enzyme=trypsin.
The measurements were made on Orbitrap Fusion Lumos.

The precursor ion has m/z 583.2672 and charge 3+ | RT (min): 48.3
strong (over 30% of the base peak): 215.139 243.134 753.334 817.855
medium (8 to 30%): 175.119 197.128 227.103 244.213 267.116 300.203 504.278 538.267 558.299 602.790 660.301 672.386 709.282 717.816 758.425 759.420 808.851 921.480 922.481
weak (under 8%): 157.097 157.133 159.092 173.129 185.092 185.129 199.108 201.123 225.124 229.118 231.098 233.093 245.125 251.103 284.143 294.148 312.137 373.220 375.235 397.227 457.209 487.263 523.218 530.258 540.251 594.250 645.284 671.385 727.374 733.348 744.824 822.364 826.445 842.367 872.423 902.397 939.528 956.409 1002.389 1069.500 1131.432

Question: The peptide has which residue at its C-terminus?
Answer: It is arginine (R).

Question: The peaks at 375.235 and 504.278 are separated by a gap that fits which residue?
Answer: The residue mass of glutamate (E) is 129.043, which matches the gap of 129.043.

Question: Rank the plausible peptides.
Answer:
1) IEADDEWRNDELSR	high, 99%

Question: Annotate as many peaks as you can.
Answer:
159.092: Imm-W
173.129: internal-LS-CO
175.119: y1
201.123: internal-LS
215.139: a2
225.124: b2-H2O
243.134: b2
245.125: y2-NH3
375.235: y3
504.278: y4
538.267: y8++
602.790: y9++
660.301: y10++
717.816: y11++
733.348: y6
744.824: y12-NH3++
753.334: y12++
808.851: y13-H2O++
817.855: y13++
872.423: y7-NH3
Probably co-isolated: EIYSIANPTR/2 at m/z 582.31, with y3 373.220, y4 487.263, y5 558.299, y6 671.385, y8 921.480